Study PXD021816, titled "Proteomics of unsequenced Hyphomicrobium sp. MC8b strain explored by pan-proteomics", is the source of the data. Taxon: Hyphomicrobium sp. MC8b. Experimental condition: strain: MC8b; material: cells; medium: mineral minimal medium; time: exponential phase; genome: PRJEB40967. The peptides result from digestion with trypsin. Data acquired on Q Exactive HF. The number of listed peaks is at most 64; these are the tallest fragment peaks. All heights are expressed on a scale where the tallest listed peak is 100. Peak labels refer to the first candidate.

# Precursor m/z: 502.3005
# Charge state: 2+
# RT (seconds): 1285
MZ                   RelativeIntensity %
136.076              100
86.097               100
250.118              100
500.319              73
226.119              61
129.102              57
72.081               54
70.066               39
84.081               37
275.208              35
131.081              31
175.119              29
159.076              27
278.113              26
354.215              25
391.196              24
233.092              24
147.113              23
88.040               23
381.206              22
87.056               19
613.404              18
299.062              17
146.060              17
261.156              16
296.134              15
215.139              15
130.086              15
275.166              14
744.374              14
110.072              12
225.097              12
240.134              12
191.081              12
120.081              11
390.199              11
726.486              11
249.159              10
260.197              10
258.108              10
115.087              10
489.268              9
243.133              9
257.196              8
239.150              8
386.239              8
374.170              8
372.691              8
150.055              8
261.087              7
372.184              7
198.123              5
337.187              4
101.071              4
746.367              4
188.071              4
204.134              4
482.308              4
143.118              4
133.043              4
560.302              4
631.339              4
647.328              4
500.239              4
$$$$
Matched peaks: 147.113 = y1 | 275.208 = y2 | 500.319 = y4 | 613.404 = y5 | 726.486 = y6 | 278.113 = b2 | 391.196 = b3 | 129.102 = y1-18 | 130.086 = y1-17 | 257.196 = y2-18 | 386.239 = y3-17 | 482.308 = y4-18 | 261.087 = b2-17 | 374.170 = b3-17 | 87.056 = a1 | 250.118 = a2 | 198.123 = internal-PQ-28 | 226.119 = internal-PQ | 354.215 = internal-PQK | 70.066 = immonium P | 84.081 = immonium K-17 | 86.097 = immonium L/I | 101.071 = immonium Q | 136.076 = immonium Y
Candidate: NYLLPQKK (prob. 0.99)
Theoretical neutral mass: 1002.5862 Da
Mass error: +0.2 ppm
Explained intensity: 61%
Bond coverage: 5 of 7
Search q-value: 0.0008
Neutral mass: 1002.586 Da
Order not shown by the fragments: N1-Y2, P5-Q6